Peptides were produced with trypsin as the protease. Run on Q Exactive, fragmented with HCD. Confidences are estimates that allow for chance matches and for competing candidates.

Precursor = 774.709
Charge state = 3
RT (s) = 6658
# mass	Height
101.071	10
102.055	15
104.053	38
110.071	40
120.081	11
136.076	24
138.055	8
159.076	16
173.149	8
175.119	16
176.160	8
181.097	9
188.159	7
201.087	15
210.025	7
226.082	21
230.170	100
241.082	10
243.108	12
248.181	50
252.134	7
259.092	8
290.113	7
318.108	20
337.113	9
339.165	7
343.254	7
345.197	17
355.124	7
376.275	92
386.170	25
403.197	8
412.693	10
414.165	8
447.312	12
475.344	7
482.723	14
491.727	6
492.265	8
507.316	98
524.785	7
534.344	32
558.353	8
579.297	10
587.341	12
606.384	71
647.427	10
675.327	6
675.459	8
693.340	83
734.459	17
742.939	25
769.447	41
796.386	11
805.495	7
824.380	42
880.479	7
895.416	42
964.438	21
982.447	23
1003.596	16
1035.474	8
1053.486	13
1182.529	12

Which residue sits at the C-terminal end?
K, that is, lysine.

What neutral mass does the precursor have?
Subtract 1.00728 from the m/z and multiply the result by 3: 2321.105 Da.

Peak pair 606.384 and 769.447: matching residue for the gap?
The spacing comes out at 163.063. That corresponds to tyrosine (Y), residue mass 163.063.

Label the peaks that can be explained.
y1 = 376.28, y2 = 507.32, y3 = 606.38, y4 = 769.45, b1 = 345.20, b2 = 492.27, b3 = 579.30, b4 = 693.34, b5 = 824.38, b6 = 895.42, b7 = 982.45, b8 = 1053.49, b9 = 1182.53, y5-NH3 = 880.48, b4-H2O = 675.33, b7-H2O = 964.44, b8-H2O = 1035.47, a5 = 796.39, internal-AS = 159.08, internal-AE = 201.09, internal-EE-H2O = 241.08, internal-NQ = 243.11, internal-EE = 259.09, imm. Q = 101.07, imm. E = 102.06, imm. M = 104.05, imm. F = 120.08, imm. Y = 136.08, intact tag = 230.17

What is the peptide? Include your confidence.
1) [+229.1629]-DFSNMASAEENQYVMK[+229.1629] (very strong)